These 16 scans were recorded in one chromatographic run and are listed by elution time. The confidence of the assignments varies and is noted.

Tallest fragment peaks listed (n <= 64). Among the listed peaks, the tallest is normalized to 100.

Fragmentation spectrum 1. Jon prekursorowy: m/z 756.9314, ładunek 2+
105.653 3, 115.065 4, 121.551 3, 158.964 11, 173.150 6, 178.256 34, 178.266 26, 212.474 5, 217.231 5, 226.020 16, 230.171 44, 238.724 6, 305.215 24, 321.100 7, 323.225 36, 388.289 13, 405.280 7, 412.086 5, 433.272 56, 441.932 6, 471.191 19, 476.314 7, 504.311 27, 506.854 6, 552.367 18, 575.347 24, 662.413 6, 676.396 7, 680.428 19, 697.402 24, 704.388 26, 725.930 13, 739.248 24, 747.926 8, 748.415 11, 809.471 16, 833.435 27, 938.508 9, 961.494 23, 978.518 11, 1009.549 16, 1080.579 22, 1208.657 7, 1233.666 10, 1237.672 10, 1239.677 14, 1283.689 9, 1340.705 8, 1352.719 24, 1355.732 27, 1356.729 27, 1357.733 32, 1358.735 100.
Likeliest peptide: [+304.2071]-QAAEEQK[+304.2071]T
Confidence in the match: confident, 99%
Other possibilities: -
Mass error: +2.8 ppm | Measured neutral mass: 1511.848 Da | Residues whose order the peaks leave open: none
Fragment assignments:
| m/z | ion |
|---|---|
| 552.367 | y_2 |
| 680.428 | y_3 |
| 809.471 | y_4 |
| 938.508 | y_5 |
| 1009.549 | y_6 |
| 1080.579 | y_7 |
| 433.272 | b_1 |
| 504.311 | b_2 |
| 575.347 | b_3 |
| 704.388 | b_4 |
| 833.435 | b_5 |
| 961.494 | b_6 |
| 697.402 | b_7 2+ |
| 662.413 | y_3-H2O |
| 405.280 | a_1 |
| 476.314 | a_2 |
| 676.396 | a_4 |
| 747.926 | precursor-H2O 2+ |
| 748.415 | precursor-NH3 2+ |
| 305.215 | cleaved tag |

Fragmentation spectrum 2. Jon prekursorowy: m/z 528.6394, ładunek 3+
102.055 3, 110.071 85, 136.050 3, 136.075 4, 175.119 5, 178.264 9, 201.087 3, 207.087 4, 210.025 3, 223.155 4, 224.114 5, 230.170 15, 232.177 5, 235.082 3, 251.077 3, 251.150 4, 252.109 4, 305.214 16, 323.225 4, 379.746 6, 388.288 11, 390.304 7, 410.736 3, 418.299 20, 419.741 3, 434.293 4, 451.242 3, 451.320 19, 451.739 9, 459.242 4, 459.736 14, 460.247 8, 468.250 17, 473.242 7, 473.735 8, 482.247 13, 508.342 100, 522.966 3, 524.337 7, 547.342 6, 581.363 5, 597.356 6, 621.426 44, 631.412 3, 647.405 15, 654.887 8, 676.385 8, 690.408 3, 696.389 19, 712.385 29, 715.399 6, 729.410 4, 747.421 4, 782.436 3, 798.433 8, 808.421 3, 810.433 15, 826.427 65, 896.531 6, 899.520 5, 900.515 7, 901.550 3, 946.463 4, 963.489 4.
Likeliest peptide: [+304.2071]-LYDNH[+15.9949]LGK[+304.2071]
Confidence in the match: doubtful, 30%
Other possibilities: -
Measured neutral mass: 1582.896 Da
Fragment assignments:
| m/z | ion |
|---|---|
| 451.320 | y_1 |
| 508.342 | y_2 |
| 621.426 | y_3 |
| 418.299 | b_1 |
| 581.363 | b_2 |
| 696.389 | b_3 |
| 810.433 | b_4 |
| 963.489 | b_5 |
| 482.247 | b_5 2+ |
| 434.293 | y_1-NH3 |
| 946.463 | b_5-NH3 |
| 473.242 | b_5-H2O 2+ |
| 473.735 | b_5-NH3 2+ |
| 390.304 | a_1 |
| 782.436 | a_4 |
| 522.966 | precursor-NH3 3+ |
| 110.071 | imm. H |
| 136.075 | imm. Y |
| 305.214 | cleaved tag |

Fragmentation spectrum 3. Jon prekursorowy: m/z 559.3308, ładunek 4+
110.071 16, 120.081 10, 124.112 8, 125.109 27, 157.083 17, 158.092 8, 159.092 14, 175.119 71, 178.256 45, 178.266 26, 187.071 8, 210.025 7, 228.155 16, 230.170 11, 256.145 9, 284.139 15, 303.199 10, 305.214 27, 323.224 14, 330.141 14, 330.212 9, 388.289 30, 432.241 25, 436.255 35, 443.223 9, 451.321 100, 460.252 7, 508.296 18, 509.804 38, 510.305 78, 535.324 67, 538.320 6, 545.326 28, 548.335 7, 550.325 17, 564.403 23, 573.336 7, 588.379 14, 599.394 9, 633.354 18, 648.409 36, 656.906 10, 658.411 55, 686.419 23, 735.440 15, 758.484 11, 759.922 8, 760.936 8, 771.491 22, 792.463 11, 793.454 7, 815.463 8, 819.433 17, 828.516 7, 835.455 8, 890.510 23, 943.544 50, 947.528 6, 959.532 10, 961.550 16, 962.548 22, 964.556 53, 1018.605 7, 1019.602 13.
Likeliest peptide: [+304.2071]-MVLSGEDK[+304.2071]SNIK[+304.2071] selected as M+1
Confidence in the match: confident, 99%
Other possibilities: -
Measured neutral mass: 2233.294 Da (M+1 peak) | Residues whose order the peaks leave open: K8-N10
Fragment assignments:
| m/z | ion |
|---|---|
| 451.321 | y_1 |
| 564.403 | y_2 |
| 599.394 | y_5 2+ |
| 656.906 | y_6 2+ |
| 793.454 | y_9 2+ |
| 436.255 | b_1 |
| 535.324 | b_2 |
| 648.409 | b_3 |
| 735.440 | b_4 |
| 792.463 | b_5 |
| 835.455 | b_10 2+ |
| 305.214 | cleaved tag |

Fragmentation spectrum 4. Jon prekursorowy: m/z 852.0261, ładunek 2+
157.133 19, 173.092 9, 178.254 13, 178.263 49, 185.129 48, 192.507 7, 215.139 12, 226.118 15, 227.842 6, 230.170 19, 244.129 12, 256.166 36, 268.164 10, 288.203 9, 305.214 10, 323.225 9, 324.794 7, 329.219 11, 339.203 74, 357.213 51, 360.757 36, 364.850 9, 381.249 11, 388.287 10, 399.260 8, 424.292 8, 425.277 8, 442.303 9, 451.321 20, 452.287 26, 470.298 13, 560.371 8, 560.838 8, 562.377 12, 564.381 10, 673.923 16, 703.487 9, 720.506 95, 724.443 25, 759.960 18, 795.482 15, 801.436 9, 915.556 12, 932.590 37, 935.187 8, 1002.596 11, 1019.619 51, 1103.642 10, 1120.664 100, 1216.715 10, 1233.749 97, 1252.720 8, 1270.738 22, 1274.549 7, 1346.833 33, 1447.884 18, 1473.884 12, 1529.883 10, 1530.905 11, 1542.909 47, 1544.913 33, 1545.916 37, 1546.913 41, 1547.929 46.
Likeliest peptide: IAATILTSPDLRK[+304.2071]
Confidence in the match: confident, 99%
Other possibilities: -
Mass error: +3.7 ppm | Measured neutral mass: 1702.038 Da | Residues whose order the peaks leave open: P9-D10, L11-R12
Fragment assignments:
| m/z | ion |
|---|---|
| 451.321 | y_1 |
| 720.506 | y_3 |
| 932.590 | y_5 |
| 1019.619 | y_6 |
| 1120.664 | y_7 |
| 560.838 | y_7 2+ |
| 1233.749 | y_8 |
| 1346.833 | y_9 |
| 673.923 | y_9 2+ |
| 1447.884 | y_10 |
| 724.443 | y_10 2+ |
| 759.960 | y_11 2+ |
| 795.482 | y_12 2+ |
| 185.129 | b_2 |
| 256.166 | b_3 |
| 357.213 | b_4 |
| 470.298 | b_5 |
| 1252.720 | b_12 |
| 915.556 | y_5-NH3 |
| 1002.596 | y_6-NH3 |
| 1103.642 | y_7-NH3 |
| 1216.715 | y_8-NH3 |
| 339.203 | b_4-H2O |
| 452.287 | b_5-H2O |
| 157.133 | a_2 |
| 329.219 | a_4 |
| 442.303 | a_5 |
| 173.092 | int(AT) |
| 215.139 | int(TI) |
| 226.118 | int(AAT-H2O) |
| 244.129 | int(AAT) |
| 399.260 | int(ATIL) |
| 305.214 | cleaved tag |

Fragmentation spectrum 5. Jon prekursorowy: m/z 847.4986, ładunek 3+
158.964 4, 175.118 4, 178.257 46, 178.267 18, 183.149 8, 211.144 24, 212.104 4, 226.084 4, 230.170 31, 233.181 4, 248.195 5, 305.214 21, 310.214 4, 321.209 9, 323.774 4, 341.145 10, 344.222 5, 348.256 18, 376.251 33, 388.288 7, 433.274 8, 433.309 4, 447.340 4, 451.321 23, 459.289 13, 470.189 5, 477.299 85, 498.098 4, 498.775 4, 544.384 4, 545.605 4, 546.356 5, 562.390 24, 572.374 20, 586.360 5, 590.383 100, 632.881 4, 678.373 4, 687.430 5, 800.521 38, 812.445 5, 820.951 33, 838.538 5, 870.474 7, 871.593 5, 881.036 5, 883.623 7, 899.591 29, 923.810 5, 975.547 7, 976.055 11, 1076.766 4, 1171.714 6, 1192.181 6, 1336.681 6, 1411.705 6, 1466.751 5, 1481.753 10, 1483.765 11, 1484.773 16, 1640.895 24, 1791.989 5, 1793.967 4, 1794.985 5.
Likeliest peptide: [+304.2071]-ATIPLVPNEEC[+57.0215]QK[+304.2071]K[+304.2071] selected as M+1
Confidence in the match: confident, 99%
Other possibilities: -
Measured neutral mass: 2539.474 Da (M+1 peak) | Residues whose order the peaks leave open: P7-E10, C11-Q12
Fragment assignments:
| m/z | ion |
|---|---|
| 451.321 | y_1 |
| 883.623 | y_2 |
| 1171.714 | y_4 |
| 586.360 | y_4 2+ |
| 1640.895 | y_8 |
| 820.951 | y_8 2+ |
| 975.547 | y_11 2+ |
| 376.251 | b_1 |
| 477.299 | b_2 |
| 590.383 | b_3 |
| 687.430 | b_4 |
| 800.521 | b_5 |
| 899.591 | b_6 |
| 433.309 | y_1-H2O |
| 459.289 | b_2-H2O |
| 572.374 | b_3-H2O |
| 348.256 | a_1 |
| 562.390 | a_3 |
| 871.593 | a_6 |
| 183.149 | int(IP-CO) |
| 211.144 | int(IP) |
| 212.104 | int(PN) |
| 310.214 | int(PLV) |
| 341.145 | int(PNE) |
| 470.189 | int(PNEE) |
| 305.214 | cleaved tag |
| 976.055 | y_11 2+ 13C |

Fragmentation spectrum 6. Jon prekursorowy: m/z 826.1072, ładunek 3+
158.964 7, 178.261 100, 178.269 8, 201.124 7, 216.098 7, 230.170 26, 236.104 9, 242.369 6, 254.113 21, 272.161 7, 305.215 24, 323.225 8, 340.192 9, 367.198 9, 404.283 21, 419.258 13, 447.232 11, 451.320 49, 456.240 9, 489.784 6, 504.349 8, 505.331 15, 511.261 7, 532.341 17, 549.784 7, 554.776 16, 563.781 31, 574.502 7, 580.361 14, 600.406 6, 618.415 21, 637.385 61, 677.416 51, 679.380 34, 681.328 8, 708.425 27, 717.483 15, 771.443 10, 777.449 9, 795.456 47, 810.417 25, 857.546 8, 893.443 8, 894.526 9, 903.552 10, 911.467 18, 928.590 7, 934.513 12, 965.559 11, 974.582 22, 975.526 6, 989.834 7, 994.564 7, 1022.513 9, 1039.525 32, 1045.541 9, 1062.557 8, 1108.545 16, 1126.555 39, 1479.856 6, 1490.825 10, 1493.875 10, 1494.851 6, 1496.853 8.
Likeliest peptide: [+304.2071]-NIM[+15.9949]MTQSPSSLAVSAGEK[+304.2071] selected as M+1
Confidence in the match: confident, 99%
Other possibilities: -
Measured neutral mass: 2475.300 Da (M+1 peak) | Residues whose order the peaks leave open: P8-L11
Fragment assignments:
| m/z | ion |
|---|---|
| 451.320 | y_1 |
| 580.361 | y_2 |
| 637.385 | y_3 |
| 708.425 | y_4 |
| 795.456 | y_5 |
| 894.526 | y_6 |
| 965.559 | y_7 |
| 419.258 | b_1 |
| 532.341 | b_2 |
| 679.380 | b_3 |
| 810.417 | b_4 |
| 911.467 | b_5 |
| 1039.525 | b_6 |
| 1126.555 | b_7 |
| 777.449 | y_5-H2O |
| 975.526 | b_6-CH4SO |
| 1062.557 | b_7-CH4SO |
| 1108.545 | b_7-H2O |
| 504.349 | a_2 |
| 201.124 | int(SL) |
| 216.098 | int(QS) |
| 272.161 | int(SLA) |
| 305.215 | cleaved tag |

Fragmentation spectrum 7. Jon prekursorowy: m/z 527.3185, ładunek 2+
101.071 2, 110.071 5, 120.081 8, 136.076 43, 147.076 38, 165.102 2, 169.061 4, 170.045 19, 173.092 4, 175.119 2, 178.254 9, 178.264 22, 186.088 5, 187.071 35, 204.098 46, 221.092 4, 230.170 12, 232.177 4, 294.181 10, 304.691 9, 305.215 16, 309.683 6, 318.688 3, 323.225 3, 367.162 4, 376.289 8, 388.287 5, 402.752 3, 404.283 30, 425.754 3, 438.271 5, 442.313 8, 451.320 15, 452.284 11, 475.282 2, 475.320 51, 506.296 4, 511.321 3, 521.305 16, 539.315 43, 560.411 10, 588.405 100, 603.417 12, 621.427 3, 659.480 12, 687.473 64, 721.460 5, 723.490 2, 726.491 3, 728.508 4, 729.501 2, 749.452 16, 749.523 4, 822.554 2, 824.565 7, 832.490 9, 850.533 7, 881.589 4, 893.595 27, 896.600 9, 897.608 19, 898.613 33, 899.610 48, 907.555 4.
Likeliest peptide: [+304.2071]-VALVYGQ
Confidence in the match: confident, 98%
Other possibilities: -
Mass error: +3.2 ppm | Measured neutral mass: 1052.622 Da | Residues whose order the peaks leave open: none
Fragment assignments:
| m/z | ion |
|---|---|
| 147.076 | y_1 |
| 204.098 | y_2 |
| 367.162 | y_3 |
| 404.283 | b_1 |
| 475.320 | b_2 |
| 588.405 | b_3 |
| 687.473 | b_4 |
| 850.533 | b_5 |
| 907.555 | b_6 |
| 186.088 | y_2-H2O |
| 187.071 | y_2-NH3 |
| 376.289 | a_1 |
| 560.411 | a_3 |
| 659.480 | a_4 |
| 221.092 | int(YG) |
| 101.071 | imm. Q |
| 136.076 | imm. Y |
| 305.215 | cleaved tag |

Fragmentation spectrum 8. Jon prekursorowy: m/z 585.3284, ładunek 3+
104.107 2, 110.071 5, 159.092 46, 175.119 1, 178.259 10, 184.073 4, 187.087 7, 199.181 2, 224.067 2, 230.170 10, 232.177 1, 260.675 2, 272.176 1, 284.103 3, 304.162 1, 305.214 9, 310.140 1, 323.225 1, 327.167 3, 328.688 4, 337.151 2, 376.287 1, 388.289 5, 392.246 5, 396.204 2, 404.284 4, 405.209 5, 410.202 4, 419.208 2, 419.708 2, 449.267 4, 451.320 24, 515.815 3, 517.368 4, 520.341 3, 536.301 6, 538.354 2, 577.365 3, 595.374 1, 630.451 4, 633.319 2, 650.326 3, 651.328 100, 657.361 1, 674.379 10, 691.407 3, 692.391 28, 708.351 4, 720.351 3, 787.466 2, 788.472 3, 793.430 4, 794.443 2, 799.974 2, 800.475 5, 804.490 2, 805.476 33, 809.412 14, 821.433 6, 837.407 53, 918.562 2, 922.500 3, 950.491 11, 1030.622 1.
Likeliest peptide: no confident match
Measured neutral mass: 1752.963 Da

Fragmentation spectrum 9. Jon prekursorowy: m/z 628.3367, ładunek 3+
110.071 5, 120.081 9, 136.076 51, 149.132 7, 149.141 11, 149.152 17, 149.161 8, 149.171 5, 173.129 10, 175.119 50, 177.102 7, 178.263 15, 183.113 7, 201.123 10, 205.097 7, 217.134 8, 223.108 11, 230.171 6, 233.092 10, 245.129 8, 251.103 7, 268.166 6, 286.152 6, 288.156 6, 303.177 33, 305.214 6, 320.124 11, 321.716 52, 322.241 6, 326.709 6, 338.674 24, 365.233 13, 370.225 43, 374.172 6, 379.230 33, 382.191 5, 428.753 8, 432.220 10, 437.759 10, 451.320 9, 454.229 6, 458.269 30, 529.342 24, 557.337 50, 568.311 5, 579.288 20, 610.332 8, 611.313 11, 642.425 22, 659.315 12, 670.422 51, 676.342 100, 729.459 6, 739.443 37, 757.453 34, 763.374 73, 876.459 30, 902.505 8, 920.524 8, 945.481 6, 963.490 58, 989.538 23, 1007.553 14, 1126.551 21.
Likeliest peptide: [+304.2071]-H[+15.9949]VISYSLSPFEQR
Confidence in the match: fairly confident, 90%
Other possibilities: -
Mass error: -1.4 ppm | Measured neutral mass: 1881.988 Da | Residues whose order the peaks leave open: none
Fragment assignments:
| m/z | ion |
|---|---|
| 175.119 | y_1 |
| 303.177 | y_2 |
| 432.220 | y_3 |
| 579.288 | y_4 |
| 676.342 | y_5 |
| 338.674 | y_5 2+ |
| 763.374 | y_6 |
| 382.191 | y_6 2+ |
| 876.459 | y_7 |
| 963.490 | y_8 |
| 1126.551 | y_9 |
| 458.269 | b_1 |
| 557.337 | b_2 |
| 670.422 | b_3 |
| 757.453 | b_4 |
| 379.230 | b_4 2+ |
| 920.524 | b_5 |
| 1007.553 | b_6 |
| 286.152 | y_2-NH3 |
| 659.315 | y_5-NH3 |
| 945.481 | y_8-H2O |
| 326.709 | b_3-H2O 2+ |
| 739.443 | b_4-H2O |
| 370.225 | b_4-H2O 2+ |
| 902.505 | b_5-H2O |
| 989.538 | b_6-H2O |
| 529.342 | a_2 |
| 642.425 | a_3 |
| 729.459 | a_4 |
| 173.129 | int(IS-CO) |
| 183.113 | int(IS-H2O) |
| 201.123 | int(IS) |
| 217.134 | int(PF-CO) |
| 223.108 | int(SY-CO) |
| 233.092 | int(SY-H2O) |
| 245.129 | int(PF) |
| 251.103 | int(SY) |
| 288.156 | int(SLS) |
| 374.172 | int(PFE) |
| 110.071 | imm. H |
| 120.081 | imm. F |
| 136.076 | imm. Y |
| 305.214 | cleaved tag |

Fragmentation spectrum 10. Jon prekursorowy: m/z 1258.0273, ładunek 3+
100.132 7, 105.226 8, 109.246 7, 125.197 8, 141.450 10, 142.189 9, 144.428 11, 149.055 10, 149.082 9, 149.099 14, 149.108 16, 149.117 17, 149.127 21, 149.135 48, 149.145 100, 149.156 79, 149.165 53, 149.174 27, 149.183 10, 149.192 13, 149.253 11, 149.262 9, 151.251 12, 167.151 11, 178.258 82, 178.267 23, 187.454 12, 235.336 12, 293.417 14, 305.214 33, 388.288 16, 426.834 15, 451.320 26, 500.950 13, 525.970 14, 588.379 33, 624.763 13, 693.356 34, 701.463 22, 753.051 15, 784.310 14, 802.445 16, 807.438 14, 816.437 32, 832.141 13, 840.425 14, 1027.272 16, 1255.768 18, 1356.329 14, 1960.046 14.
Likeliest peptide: [+304.2071]-IC[+57.0215]DFSNASK[+304.2071]PQTIQESTGGIVEVLHK[+304.2071] selected as M+1
Confidence in the match: fairly confident, 90%
Other possibilities: -
Measured neutral mass: 3771.060 Da (M+1 peak) | Residues whose order the peaks leave open: I1-D3, S5-K9, P10-T17, G18-V23
Fragment assignments:
| m/z | ion |
|---|---|
| 451.320 | y_1 |
| 588.379 | y_2 |
| 701.463 | y_3 |
| 1255.768 | y_9 |
| 693.356 | b_3 |
| 840.425 | b_4 |
| 816.437 | b_9 2+ |
| 807.438 | b_9-H2O 2+ |
| 305.214 | cleaved tag |

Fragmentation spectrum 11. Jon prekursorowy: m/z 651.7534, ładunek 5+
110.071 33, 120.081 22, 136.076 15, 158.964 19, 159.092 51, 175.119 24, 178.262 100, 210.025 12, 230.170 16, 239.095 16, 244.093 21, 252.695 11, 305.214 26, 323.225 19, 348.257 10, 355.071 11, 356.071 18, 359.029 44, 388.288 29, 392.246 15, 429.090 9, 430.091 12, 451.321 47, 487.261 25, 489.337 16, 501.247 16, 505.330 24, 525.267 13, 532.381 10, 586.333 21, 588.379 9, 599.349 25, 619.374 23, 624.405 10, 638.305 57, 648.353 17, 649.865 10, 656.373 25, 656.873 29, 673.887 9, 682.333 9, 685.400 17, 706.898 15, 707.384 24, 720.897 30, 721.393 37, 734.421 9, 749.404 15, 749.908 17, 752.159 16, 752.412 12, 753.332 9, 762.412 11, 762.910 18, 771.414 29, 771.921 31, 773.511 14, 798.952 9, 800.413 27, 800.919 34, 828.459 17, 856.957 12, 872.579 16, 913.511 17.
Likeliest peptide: [+304.2071]-SINLPRPDNETLWDK[+304.2071]LDHYYR selected as M+1
Confidence in the match: confident, 99%
Other possibilities: -
Measured neutral mass: 3253.731 Da (M+1 peak) | Residues whose order the peaks leave open: L4-D8, K15-L16
Fragment assignments:
| m/z | ion |
|---|---|
| 175.119 | y_1 |
| 501.247 | y_3 |
| 638.305 | y_4 |
| 753.332 | y_5 |
| 649.865 | y_7 2+ |
| 707.384 | y_8 2+ |
| 800.413 | y_9 2+ |
| 856.957 | y_10 2+ |
| 392.246 | b_1 |
| 505.330 | b_2 |
| 619.374 | b_3 |
| 599.349 | b_8 2+ |
| 656.373 | b_9 2+ |
| 720.897 | b_10 2+ |
| 771.414 | b_11 2+ |
| 762.412 | b_11-H2O 2+ |
| 762.910 | b_11-NH3 2+ |
| 734.421 | int(WDK[+304.2071]) |
| 110.071 | imm. H |
| 136.076 | imm. Y |
| 159.092 | imm. W |
| 305.214 | cleaved tag |
| 656.873 | b_9 2+ 13C |
| 721.393 | b_10 2+ 13C |
| 771.921 | b_11 2+ 13C |
| 800.919 | y_9 2+ 13C |

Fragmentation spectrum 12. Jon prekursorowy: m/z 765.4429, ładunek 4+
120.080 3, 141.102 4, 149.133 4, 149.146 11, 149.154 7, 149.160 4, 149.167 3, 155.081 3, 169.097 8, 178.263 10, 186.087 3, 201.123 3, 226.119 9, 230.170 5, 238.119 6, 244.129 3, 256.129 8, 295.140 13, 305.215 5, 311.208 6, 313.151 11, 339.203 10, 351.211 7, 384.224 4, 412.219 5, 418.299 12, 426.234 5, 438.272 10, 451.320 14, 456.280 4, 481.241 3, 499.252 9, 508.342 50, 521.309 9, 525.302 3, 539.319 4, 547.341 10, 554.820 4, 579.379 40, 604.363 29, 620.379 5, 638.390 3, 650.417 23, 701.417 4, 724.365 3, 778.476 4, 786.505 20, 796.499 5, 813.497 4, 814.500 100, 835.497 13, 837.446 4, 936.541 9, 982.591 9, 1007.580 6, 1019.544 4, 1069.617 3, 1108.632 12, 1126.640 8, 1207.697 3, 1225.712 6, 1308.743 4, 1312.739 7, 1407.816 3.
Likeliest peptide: [+304.2071]-LEGPLPASGVSPGAIVTVTATGQAAGK[+304.2071] selected as M+1
Confidence in the match: confident, 99%
Other possibilities: -
Measured neutral mass: 3057.742 Da (M+1 peak) | Residues whose order the peaks leave open: P6-A7, P12-I15
Fragment assignments:
| m/z | ion |
|---|---|
| 451.320 | y_1 |
| 508.342 | y_2 |
| 579.379 | y_3 |
| 650.417 | y_4 |
| 778.476 | y_5 |
| 835.497 | y_6 |
| 936.541 | y_7 |
| 1007.580 | y_8 |
| 1108.632 | y_9 |
| 554.820 | y_9 2+ |
| 1207.697 | y_10 |
| 1308.743 | y_11 |
| 1407.816 | y_12 |
| 418.299 | b_1 |
| 547.341 | b_2 |
| 604.363 | b_3 |
| 701.417 | b_4 |
| 814.500 | b_5 |
| 982.591 | b_7 |
| 1069.617 | b_8 |
| 1126.640 | b_9 |
| 1225.712 | b_10 |
| 1312.739 | b_11 |
| 786.505 | a_5 |
| 141.102 | int(PA-CO) |
| 155.081 | int(GP) |
| 169.097 | int(PA) |
| 186.087 | int(GQ) |
| 201.123 | int(VT) |
| 226.119 | int(PGA) |
| 238.119 | int(PAS-H2O) |
| 244.129 | int(SGV) |
| 256.129 | int(PAS) |
| 313.151 | int(PASG) |
| 339.203 | int(PGAI) |
| 412.219 | int(PASGV) |
| 438.272 | int(PGAIV) |
| 499.252 | int(PASGVS) |
| 539.319 | int(PGAIVT) |
| 305.215 | cleaved tag |

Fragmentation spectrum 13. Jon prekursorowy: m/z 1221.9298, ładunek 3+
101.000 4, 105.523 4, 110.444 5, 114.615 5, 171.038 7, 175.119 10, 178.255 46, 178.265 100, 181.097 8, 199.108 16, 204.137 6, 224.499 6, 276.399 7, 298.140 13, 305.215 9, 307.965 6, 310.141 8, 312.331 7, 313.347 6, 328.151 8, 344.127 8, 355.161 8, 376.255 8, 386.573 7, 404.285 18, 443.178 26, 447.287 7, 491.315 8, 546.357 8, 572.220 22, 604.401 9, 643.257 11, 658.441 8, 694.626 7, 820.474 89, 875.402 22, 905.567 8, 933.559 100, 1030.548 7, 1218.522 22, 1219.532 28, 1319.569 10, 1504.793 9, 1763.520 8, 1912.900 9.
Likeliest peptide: [+304.2071]-VSLTDIPTEDEALGTPEAGAATPMDWQEQER selected as M+2
Confidence in the match: fairly confident, 90%
Other possibilities: -
Measured neutral mass: 3662.768 Da (M+2 peak) | Residues whose order the peaks leave open: T4-D5, P7-A21, P23-D25, W26-E30
Fragment assignments:
| m/z | ion |
|---|---|
| 175.119 | y_1 |
| 875.402 | y_6 |
| 1218.522 | y_9 |
| 1319.569 | y_10 |
| 404.285 | b_1 |
| 491.315 | b_2 |
| 604.401 | b_3 |
| 820.474 | b_5 |
| 933.559 | b_6 |
| 905.567 | a_6 |
| 298.140 | int(PEA) |
| 310.141 | int(PTE-H2O) |
| 328.151 | int(PTE) |
| 344.127 | int(PMD) |
| 355.161 | int(PEAG) |
| 443.178 | int(PTED) |
| 572.220 | int(PTEDE) |
| 643.257 | int(PTEDEA) |
| 305.215 | cleaved tag |
| 1219.532 | y_9 13C |

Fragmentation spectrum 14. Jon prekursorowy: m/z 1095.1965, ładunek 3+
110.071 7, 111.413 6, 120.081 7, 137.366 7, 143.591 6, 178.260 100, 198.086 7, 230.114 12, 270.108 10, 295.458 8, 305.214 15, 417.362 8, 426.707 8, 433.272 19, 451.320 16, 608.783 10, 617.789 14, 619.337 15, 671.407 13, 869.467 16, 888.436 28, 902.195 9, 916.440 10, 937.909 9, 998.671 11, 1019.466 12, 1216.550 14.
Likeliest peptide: [+304.2071]-QADGPDMQSLFTQYFQSM[+15.9949]TDYGK[+304.2071] selected as M+1
Confidence in the match: fairly confident, 90%
Other possibilities: -
Measured neutral mass: 3282.568 Da (M+1 peak) | Residues whose order the peaks leave open: A2-D3, G4-D6, M7-D20, Y21-G22
Fragment assignments:
| m/z | ion |
|---|---|
| 451.320 | y_1 |
| 671.407 | y_3 |
| 433.272 | b_1 |
| 619.337 | b_3 |
| 888.436 | b_6 |
| 869.467 | y_5-H2O |
| 1216.550 | b_9-H2O |
| 270.108 | int(DGP) |
| 120.081 | imm. F |
| 305.214 | cleaved tag |

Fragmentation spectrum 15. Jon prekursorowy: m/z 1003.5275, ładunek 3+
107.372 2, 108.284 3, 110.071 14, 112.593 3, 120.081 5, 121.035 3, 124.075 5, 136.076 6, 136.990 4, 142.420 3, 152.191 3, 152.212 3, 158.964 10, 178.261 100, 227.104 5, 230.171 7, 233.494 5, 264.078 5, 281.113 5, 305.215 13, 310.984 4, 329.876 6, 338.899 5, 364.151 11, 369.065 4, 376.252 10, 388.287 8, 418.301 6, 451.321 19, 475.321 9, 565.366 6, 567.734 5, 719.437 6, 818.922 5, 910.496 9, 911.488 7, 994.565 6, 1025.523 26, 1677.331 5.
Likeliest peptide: [+304.2071]-AVTGYNDPETGNIISLFQAM[+15.9949]NK[+304.2071] selected as M+1
Confidence in the match: leaning, 75%
Other possibilities: [+304.2071]-AVTGYNDPETGN[+0.9840]IISLFQAM[+15.9949]NK[+304.2071] [doubtful, 15%]
Measured neutral mass: 3007.561 Da (M+1 peak)
Fragment assignments, assuming the first:
| m/z | ion |
|---|---|
| 451.321 | y_1 |
| 565.366 | y_2 |
| 911.488 | y_5 |
| 376.252 | b_1 |
| 475.321 | b_2 |
| 910.496 | b_6 |
| 1025.523 | b_7 |
| 719.437 | y_4-CH4SO |
| 994.565 | y_6-CH4SO |
| 120.081 | imm. F |
| 136.076 | imm. Y |
| 305.215 | cleaved tag |

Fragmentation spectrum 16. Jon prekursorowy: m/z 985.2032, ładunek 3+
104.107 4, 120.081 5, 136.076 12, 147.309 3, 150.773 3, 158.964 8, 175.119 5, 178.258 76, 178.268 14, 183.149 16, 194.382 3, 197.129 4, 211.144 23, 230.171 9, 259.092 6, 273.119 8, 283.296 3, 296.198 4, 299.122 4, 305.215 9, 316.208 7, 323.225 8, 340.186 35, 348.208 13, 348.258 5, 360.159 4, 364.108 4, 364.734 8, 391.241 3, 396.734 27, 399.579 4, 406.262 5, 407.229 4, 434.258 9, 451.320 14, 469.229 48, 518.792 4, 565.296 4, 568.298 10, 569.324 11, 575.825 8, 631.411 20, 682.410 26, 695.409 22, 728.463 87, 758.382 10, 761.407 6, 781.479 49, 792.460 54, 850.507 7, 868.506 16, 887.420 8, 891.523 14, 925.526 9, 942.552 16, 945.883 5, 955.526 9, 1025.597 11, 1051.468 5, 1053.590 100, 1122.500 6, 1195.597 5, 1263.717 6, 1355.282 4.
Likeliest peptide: [+304.2071]-TYLVSGQPLEEVITYYPPM[+15.9949]K[+304.2071] selected as M+1
Confidence in the match: fairly confident, 95%
Other possibilities: -
Measured neutral mass: 2952.588 Da (M+1 peak) | Residues whose order the peaks leave open: P8-L9, E10-Y15, P18-M19
Fragment assignments:
| m/z | ion |
|---|---|
| 451.320 | y_1 |
| 695.409 | y_3 |
| 348.208 | y_3 2+ |
| 792.460 | y_4 |
| 396.734 | y_4 2+ |
| 955.526 | y_5 |
| 406.262 | b_1 |
| 569.324 | b_2 |
| 682.410 | b_3 |
| 781.479 | b_4 |
| 868.506 | b_5 |
| 925.526 | b_6 |
| 1053.590 | b_7 |
| 1263.717 | b_9 |
| 631.411 | y_3-CH4SO |
| 316.208 | y_3-CH4SO 2+ |
| 728.463 | y_4-CH4SO |
| 364.734 | y_4-CH4SO 2+ |
| 891.523 | y_5-CH4SO |
| 850.507 | b_5-H2O |
| 1025.597 | a_7 |
| 183.149 | int(PL-CO) |
| 211.144 | int(PL) |
| 259.092 | int(EE) |
| 273.119 | int(SGQ) |
| 340.186 | int(PLE) |
| 469.229 | int(PLEE) |
| 568.298 | int(PLEEV) |
| 136.076 | imm. Y |
| 305.215 | cleaved tag |

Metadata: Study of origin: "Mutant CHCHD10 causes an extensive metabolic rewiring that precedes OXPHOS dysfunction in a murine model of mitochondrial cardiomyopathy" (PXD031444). The sample was prepared from Mus musculus. Conditions of this sample: material: heart. The enzyme used for digestion was trypsin. Run on Orbitrap Fusion Lumos, fragmented with HCD.